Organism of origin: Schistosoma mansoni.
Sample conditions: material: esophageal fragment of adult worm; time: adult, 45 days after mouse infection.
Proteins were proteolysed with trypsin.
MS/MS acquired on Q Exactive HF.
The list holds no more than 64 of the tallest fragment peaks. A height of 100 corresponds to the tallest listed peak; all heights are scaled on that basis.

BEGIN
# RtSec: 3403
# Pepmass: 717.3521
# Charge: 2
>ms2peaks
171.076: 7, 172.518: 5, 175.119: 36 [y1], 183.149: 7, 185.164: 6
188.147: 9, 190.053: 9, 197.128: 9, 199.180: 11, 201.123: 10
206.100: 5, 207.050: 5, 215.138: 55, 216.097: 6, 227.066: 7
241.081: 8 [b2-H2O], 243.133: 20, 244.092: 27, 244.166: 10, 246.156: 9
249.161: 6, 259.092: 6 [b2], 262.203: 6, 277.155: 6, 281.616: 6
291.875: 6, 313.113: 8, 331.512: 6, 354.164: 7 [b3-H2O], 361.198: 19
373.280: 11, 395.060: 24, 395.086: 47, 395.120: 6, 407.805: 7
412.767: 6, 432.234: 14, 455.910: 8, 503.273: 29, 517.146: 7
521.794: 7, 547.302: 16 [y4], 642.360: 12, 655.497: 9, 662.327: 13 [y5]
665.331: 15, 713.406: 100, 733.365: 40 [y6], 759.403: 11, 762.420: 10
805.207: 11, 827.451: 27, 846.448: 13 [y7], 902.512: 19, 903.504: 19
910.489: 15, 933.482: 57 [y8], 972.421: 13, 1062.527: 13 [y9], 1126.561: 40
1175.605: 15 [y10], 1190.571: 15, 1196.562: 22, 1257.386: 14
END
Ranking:
* EELESIADVC[Carbamidomethyl]IR	very strong
Calculated mass: 1432.6868 Da | Error: +2.0 ppm | Bond coverage: 8 of 11 | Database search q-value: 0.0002 | Measured neutral mass: 1432.690 Da | Residues the ladder does not order: V9-I11
Another precursor seems to contribute: DQSEM[Oxidation]NPLAAWR (2+, m/z 717.32): b2 (244.092) | y2 (361.198) | y3 (432.234) | y4 (503.273) | y6 (713.406) | y7 (827.451)